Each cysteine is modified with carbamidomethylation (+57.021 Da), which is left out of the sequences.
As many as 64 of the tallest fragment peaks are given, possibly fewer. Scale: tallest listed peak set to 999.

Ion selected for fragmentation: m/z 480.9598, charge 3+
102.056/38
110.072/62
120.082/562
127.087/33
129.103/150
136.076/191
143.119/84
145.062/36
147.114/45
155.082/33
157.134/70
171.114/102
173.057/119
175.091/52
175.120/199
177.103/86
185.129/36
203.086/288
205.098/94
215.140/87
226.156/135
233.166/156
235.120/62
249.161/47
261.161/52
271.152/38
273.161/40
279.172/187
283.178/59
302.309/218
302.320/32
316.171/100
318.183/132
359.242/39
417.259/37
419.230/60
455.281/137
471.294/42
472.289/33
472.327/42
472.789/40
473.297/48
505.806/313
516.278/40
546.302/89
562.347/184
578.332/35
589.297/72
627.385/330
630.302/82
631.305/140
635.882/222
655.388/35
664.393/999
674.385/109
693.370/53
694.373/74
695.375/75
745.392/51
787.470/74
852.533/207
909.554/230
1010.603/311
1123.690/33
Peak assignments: 175.120 = y1, 627.385 = y5, 852.533 = y7, 909.554 = y8, 455.281 = y8^2, 1010.603 = y9, 505.806 = y9^2, 1123.690 = y10, 562.347 = y10^2, 635.882 = y11^2, 664.393 = y12^2, 171.114 = b2, 318.183 = b3, 655.388 = y12-18^2, 143.119 = a2, 127.087 = int GP-28, 155.082 = int GP, 177.103 = int GF-28, 205.098 = int GF, 215.140 = int IT, 226.156 = int PK, 233.166 = int FI-28, 261.161 = int FI, 283.178 = int GPK, 419.230 = int GFIT, 102.056 = imm(E), 120.082 = imm(F)
Rank 1: IGFITGPKPLIER, 99%
Mods: none
Elemental formula: C68H113N17O17
Monoisotopic mass: 1439.8500 Da
Error: +5.2 ppm
Bond coverage: 8 of 12
Precursor neutral mass: 1439.858 Da
Order not fixed by the main ion series: P7-K8, P9-E12

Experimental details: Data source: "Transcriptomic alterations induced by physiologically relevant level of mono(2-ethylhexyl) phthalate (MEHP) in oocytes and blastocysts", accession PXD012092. Origin (species): Bos taurus. The sample: material: in vitro matured oocytes (pool of 200). The protease here was trypsin. Mass spectrometer used: Q Exactive.